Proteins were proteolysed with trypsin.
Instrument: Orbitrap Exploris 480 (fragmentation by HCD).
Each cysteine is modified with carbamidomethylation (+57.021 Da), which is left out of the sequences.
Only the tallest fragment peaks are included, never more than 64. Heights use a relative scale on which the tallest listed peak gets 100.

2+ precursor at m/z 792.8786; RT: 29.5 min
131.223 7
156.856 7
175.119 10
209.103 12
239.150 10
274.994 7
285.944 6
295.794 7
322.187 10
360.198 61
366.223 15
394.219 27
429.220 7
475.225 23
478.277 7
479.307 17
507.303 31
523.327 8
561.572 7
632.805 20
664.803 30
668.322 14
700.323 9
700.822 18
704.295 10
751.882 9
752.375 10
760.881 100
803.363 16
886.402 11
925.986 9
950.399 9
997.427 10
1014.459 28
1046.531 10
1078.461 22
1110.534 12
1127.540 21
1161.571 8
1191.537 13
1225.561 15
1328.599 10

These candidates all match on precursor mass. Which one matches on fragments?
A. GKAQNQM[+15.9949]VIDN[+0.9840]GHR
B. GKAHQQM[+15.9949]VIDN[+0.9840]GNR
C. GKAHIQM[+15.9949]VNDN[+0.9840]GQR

It's C: GKAHIQM[+15.9949]VNDN[+0.9840]GQR. Count the b and y ions that match: 4 for A, 6 for B and 15 for C.

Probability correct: 99%
Peak assignments: [(175.119, "y1"), (360.198, "y3"), (475.225, "y4"), (704.295, "y6"), (803.363, "y7"), (950.399, "y8"), (1078.461, "y9"), (1191.537, "y10"), (1328.599, "y11"), (664.803, "y11^2"), (700.323, "y12^2"), (394.219, "b4"), (507.303, "b5"), (1110.534, "b10"), (1225.561, "b11"), (886.402, "y8-CH4SO"), (1014.459, "y9-CH4SO"), (1127.540, "y10-CH4SO"), (632.805, "y11-CH4SO^2"), (668.322, "y12-CH4SO^2"), (239.150, "b3-H2O"), (1046.531, "b10-CH4SO"), (366.223, "a4"), (479.307, "a5"), (760.881, "precursor-CH4SO^2"), (209.103, "int AH"), (322.187, "int AHI")]